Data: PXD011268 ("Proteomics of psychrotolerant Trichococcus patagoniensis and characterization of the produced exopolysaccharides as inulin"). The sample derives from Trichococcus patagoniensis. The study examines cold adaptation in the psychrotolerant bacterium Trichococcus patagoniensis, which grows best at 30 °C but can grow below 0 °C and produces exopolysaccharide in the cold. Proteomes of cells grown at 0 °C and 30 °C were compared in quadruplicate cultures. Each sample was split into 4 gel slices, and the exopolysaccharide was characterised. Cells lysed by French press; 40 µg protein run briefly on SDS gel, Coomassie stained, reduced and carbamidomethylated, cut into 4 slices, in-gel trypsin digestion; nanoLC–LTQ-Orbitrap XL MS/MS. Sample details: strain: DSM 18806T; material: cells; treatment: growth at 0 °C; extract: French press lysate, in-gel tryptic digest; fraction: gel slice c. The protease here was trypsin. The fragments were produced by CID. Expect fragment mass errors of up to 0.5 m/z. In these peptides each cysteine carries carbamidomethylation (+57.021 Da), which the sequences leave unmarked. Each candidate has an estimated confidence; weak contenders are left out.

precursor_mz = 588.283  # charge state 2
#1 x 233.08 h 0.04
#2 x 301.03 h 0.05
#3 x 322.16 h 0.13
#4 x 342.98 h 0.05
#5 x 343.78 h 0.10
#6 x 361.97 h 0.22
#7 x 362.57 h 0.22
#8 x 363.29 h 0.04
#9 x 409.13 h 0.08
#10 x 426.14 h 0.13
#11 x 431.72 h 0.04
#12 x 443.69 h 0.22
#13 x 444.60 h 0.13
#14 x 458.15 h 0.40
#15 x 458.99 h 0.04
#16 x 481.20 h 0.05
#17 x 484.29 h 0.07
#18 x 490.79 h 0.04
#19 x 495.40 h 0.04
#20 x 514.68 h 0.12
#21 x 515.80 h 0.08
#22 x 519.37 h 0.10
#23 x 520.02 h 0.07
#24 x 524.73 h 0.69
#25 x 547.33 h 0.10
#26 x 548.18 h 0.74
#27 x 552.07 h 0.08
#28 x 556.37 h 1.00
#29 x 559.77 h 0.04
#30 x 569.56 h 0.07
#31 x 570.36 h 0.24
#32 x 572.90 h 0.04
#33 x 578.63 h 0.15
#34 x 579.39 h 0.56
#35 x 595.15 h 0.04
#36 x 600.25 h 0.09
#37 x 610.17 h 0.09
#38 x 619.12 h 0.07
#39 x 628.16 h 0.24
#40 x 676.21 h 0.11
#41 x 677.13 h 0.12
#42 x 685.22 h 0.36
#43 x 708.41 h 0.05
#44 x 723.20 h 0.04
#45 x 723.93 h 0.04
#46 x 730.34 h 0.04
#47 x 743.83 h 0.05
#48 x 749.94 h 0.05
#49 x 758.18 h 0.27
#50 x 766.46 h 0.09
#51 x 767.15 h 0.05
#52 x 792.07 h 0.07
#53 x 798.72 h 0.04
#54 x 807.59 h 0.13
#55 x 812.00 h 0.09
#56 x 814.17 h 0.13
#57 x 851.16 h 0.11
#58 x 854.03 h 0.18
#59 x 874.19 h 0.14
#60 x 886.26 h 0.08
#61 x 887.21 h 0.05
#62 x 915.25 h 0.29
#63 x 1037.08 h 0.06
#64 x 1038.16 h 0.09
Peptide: FLTEHPEM[Oxidation]R
Assignment confidence: very strong
Close rivals: none in contention
PTMs: oxidation on M8
Formula: C51H78N14O16S
Calculated mass: 1174.5441 Da
Backbone bonds with an ion: 6 of 8
Taxon: Trichococcus patagoniensis
Measured neutral mass: 1174.551 Da
Residues the ladder does not order: P6-E7, M8-R9
Assignments:
* 322.16 = y2 +M[Oxidation]R
* 548.18 = y4 +PE
* 685.22 = y5 +H
* 342.98 = y5^2
* 814.17 = y6 +E
* 915.25 = y7 +T
* 458.15 = y7^2
* 514.68 = y8^2 +L
* 361.97 = b3 +FLT
* 628.16 = b5 +EH
* 610.17 = b5-H2O
* 233.08 = a2
* 579.39 = parent-H2O^2